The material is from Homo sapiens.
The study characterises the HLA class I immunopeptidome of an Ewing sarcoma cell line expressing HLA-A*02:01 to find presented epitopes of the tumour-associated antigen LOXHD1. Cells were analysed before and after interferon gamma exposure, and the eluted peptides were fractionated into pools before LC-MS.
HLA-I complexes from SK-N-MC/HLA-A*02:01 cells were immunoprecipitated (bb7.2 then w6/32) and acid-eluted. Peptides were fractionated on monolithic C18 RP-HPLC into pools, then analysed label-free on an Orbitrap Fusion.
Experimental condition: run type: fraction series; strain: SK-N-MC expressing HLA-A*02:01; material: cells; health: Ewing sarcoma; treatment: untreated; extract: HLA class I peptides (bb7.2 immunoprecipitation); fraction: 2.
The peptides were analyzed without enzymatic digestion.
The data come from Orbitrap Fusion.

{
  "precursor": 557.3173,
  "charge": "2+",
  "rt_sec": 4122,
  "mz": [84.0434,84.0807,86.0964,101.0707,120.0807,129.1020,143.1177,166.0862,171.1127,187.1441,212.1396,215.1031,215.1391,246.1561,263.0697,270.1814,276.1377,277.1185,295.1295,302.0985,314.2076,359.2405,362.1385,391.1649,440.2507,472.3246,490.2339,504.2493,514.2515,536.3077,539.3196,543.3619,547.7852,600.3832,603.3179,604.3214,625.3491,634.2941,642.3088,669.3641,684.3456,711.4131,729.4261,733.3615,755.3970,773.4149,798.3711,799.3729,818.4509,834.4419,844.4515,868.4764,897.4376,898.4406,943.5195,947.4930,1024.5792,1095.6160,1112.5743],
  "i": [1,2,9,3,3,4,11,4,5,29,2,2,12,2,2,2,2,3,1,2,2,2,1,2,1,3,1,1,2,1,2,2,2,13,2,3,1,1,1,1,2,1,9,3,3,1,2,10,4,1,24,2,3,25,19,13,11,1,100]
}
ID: GIVDEGALLRA [near certain, 99%]
PTMs: none; Elemental formula: C48H84N14O16; Calculated monoisotopic mass: 1112.6190 Da; Explained intensity: 32%; Bond coverage: 9 of 10; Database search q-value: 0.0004; Protein match: D-3-phosphoglycerate dehydrogenase (PHGDH, O43175); Protein positions: 238-248; Organism: Homo sapiens; Precursor neutral mass: 1112.620 Da
Fragment assignments:
- 84.0434: E-18 immonium
- 86.0964: L/I immonium
- 143.1177: a2
- 171.1127: b2
- 246.1561: y2
- 270.1814: b3
- 302.0985: int DEG
- 359.2405: y3
- 472.3246: y4
- 514.2515: b5
- 543.3619: y5
- 600.3832: y6
- 642.3088: b7
- 711.4131: y7-18
- 729.4261: y7
- 755.3970: b8
- 844.4515: y8
- 868.4764: b9
- 943.5195: y9
- 1024.5792: b10
Probably co-isolated: TLVDM[Oxidation]KIEF (2+, m/z 556.29): y1 166.0862, b2 215.1391, y2 295.1295, b3 314.2076, y4 536.3077, y6 798.3711, y7 897.4376